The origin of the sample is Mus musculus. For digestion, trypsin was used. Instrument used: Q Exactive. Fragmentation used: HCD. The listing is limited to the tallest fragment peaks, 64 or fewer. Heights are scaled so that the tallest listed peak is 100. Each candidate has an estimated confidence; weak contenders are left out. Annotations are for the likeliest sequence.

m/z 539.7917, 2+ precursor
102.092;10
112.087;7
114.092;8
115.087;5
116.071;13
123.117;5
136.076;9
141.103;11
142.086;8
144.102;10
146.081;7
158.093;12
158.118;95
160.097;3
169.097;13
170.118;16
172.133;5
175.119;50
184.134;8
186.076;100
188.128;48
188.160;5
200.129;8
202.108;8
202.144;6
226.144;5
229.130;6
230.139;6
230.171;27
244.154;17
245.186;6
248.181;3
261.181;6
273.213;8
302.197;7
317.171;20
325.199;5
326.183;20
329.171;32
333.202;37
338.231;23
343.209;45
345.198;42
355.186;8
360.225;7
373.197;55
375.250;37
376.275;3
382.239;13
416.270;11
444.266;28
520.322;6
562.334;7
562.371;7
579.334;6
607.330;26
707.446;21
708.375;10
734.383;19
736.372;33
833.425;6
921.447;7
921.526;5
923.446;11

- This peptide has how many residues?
  Its length is 7 residues.

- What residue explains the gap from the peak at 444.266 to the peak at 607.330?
  A difference of 163.064 is observed; it matches tyrosine (Y), residue mass 163.063.

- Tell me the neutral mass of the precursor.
  From (m/z − 1.00728) × 2 we get 1077.569 Da.

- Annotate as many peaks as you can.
  175.12 = y1 +R | 343.21 = y3 +PA | 734.38 = y6 +VYE | 345.20 = b1 +(tmt)-D | 444.27 = b2 +V | 607.33 = b3 +Y | 736.37 = b4 +E | 833.43 = b5 +P | 158.09 = y1-17 | 229.13 = y2-17 | 325.20 = y3-18 | 326.18 = y3-17 | 416.27 = a2 | 579.33 = a3 | 708.38 = a4 | 112.09 = imm(R-17) | 136.08 = imm(Y) | 230.17 = whole tag

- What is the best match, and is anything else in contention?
  #1 (tmt)-DVYEPAR | confident

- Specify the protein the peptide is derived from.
  ADP-ribosylhydrolase ARH3 (Adprs, Q8CG72), residues 140 to 146.

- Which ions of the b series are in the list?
  b1, b2, b3, b4 and b5.

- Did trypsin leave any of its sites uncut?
  Zero.

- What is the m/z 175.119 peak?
  The peak at m/z 175.119 is the ion y1, which here means the last residue (R), charge 1+.